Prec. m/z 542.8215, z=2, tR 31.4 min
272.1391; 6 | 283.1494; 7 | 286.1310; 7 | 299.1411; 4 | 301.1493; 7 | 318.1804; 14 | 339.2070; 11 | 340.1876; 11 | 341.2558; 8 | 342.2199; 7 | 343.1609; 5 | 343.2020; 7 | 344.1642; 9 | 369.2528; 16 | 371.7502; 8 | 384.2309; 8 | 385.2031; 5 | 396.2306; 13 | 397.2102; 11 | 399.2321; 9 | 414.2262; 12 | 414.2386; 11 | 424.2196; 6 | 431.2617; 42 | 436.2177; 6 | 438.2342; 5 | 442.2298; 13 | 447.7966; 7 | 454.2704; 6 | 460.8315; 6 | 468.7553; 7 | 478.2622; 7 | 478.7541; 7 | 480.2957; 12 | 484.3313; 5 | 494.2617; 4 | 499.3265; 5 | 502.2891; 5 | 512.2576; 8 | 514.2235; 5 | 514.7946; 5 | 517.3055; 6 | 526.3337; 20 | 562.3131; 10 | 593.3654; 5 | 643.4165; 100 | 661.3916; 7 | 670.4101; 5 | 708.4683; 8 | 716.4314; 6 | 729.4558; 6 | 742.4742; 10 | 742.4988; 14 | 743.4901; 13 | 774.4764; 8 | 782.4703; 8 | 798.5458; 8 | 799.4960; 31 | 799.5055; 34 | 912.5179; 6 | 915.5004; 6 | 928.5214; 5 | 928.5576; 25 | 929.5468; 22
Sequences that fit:
1. GVEGVVILNGK, 0.99
Formula: C48H85N13O15
Calculated monoisotopic mass: 1083.6288 Da
Mass error: -0.3 ppm
Explained intensity: 41%
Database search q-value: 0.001
Order not shown by the fragments: G1-V2, V6-I7, N9-K11
Peak identities: 318.1804 y3, 431.2617 y4, 643.4165 y6, 742.4742 y7, 371.7502 y7++, 799.5055 y8, 928.5576 y9, 343.1609 b4, 442.2298 b5, 301.1493 y3-NH3, 414.2386 y4-NH3, 782.4703 y8-NH3, 424.2196 b5-H2O, 369.2528 internal GVVI

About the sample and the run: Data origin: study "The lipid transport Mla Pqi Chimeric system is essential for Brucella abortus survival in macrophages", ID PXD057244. Sample source (organism): Brucella abortus. Experimental condition: material: cell lysate; extract: Strep-tag affinity pull-down of MpcA (MagStrep XT beads). Proteolysis: trypsin. Acquisition was done on timsTOF Pro.